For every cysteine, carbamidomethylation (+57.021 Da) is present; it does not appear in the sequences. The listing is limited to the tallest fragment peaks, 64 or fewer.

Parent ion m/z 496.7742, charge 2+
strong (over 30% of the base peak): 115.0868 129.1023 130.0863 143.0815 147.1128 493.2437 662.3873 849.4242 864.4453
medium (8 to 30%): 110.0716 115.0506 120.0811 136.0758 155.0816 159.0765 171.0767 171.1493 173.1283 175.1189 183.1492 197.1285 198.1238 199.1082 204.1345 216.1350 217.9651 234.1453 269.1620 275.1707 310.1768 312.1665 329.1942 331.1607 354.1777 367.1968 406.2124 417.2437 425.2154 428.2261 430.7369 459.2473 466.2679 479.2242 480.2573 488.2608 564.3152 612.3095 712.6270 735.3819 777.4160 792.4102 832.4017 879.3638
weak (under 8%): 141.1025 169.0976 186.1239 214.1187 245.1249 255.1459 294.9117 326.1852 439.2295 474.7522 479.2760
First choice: KSDPVVGYK
Match probability: 99%
Intensity explained: 37%
Residues the ladder does not order: P4-V5
Explained peaks: 129.1023: y1-H2O | 662.3873: y6 | 147.1128: y1 | 864.4453: y8 | 130.0863: y1-NH3 | 367.1968: y3 | 488.2608: precursor-NH3++ | 136.0758: imm. Y | 466.2679: y4 | 331.1607: b3 | 777.4160: y7 | 310.1768: y2 | 198.1238: b2-H2O | 216.1350: b2 | 199.1082: b2-NH3

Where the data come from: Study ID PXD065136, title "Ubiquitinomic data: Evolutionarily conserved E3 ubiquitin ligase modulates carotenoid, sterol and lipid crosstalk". Species: Phaffia rhodozyma. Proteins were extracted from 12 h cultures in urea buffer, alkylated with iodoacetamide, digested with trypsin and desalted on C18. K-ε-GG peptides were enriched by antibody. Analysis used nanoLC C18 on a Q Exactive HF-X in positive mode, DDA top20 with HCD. Sample conditions: strain: CBS 6938; genotype: wild type; material: cells; time: 12 h culture; extract: K-ε-GG ubiquitin remnant peptide enrichment. Protein cleavage by trypsin. Fragment spectra were generated by HCD and measured on Q Exactive HF-X.